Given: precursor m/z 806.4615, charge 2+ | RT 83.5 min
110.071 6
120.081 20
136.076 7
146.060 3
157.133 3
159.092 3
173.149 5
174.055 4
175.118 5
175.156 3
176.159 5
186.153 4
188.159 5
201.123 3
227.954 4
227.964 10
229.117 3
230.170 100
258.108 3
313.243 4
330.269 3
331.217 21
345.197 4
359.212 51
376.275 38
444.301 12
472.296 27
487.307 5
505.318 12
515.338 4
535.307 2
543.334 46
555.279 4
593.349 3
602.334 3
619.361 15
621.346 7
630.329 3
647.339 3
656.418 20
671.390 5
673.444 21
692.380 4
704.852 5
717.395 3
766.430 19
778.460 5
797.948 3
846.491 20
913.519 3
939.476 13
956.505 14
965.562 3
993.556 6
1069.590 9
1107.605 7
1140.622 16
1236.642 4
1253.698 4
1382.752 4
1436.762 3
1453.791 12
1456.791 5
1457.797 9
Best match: (+229.16)-EIALW(+3.99)FNEK(+229.16)
Assignment confidence: probable
Close rivals: none
Formula: C70[13C]8H120N14[15N]2O20 | Monoisotopic mass: 1610.9074 Da | Intensity explained: 73% | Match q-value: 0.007 | Taxon: Drosophila melanogaster | Observed mass: 1610.908 Da
Matched peaks: imm(F) at 120.081, imm(W) at 159.092, cleaved tag at 230.170, a1 at 331.217, b1 at 359.212, y1 at 376.275, a2 at 444.301, b2 at 472.296, y2-H2O at 487.307, y2 at 505.318, a3 at 515.338, b3 at 543.334, y3-NH3 at 602.334, y3 at 619.361, b4 at 656.418, y4 at 766.430, parent-NH3^2 at 797.948, b5 at 846.491, y5-NH3 at 939.476, y5 at 956.505, a6 at 965.562, b6 at 993.556, y6 at 1069.590, b7 at 1107.605, y7 at 1140.622, b8 at 1236.642, y8 at 1253.698

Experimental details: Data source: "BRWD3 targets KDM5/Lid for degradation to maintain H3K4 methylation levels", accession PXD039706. Sample source (organism): Drosophila melanogaster. Conditions of this sample: material: embryos; time: 18-24 h after egg laying; extract: anti-HA immunoprecipitation; mixed conditions: BRWD3-HA IP and Oregon-R control IP, 3 replicates each. The digesting enzyme was trypsin. Precursors were fragmented using HCD; instrument: Orbitrap Fusion.